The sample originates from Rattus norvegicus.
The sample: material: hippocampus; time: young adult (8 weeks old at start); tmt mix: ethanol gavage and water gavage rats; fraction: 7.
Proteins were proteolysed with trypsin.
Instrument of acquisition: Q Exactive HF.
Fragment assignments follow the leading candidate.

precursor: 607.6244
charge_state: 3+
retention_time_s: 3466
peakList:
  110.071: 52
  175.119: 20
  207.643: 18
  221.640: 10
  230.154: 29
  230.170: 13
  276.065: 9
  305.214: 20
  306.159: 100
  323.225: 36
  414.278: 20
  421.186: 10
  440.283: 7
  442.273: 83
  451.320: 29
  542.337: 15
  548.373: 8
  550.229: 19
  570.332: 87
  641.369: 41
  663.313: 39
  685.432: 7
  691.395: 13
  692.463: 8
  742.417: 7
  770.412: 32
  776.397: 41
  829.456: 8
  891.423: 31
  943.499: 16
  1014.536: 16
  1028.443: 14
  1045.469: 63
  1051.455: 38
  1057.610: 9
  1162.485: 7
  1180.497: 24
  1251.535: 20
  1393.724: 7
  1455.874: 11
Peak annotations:
y1	175.12
y2	306.16
y3	421.19
y4	550.23
y5	663.31
y6	776.40
y7	891.42
y8	1051.46
y9	1180.50
y10	1251.54
b1	442.27
b1++	221.64
b2	570.33
b3	641.37
b4	770.41
b6	1045.47
y9-H2O	1162.49
b6-NH3	1028.44
a1	414.28
a2	542.34
a4	742.42
internal C[+57.0215]D	276.07
imm(H)	110.07
whole tag	305.21
Likeliest peptide: [+304.2071]-HQAEC[+57.0215]DLLEDMR
Confidence: 0.99
Mods: a TMTpro tag on the N-terminus and carbamidomethylation on C5 | Molecular formula: C68[13C]7H122N20[15N]2O26S2 | Precursor mass error: -0.2 ppm | Explained intensity: 77% | Backbone bonds with an ion: 11 of 11 | Observed mass: 1819.851 Da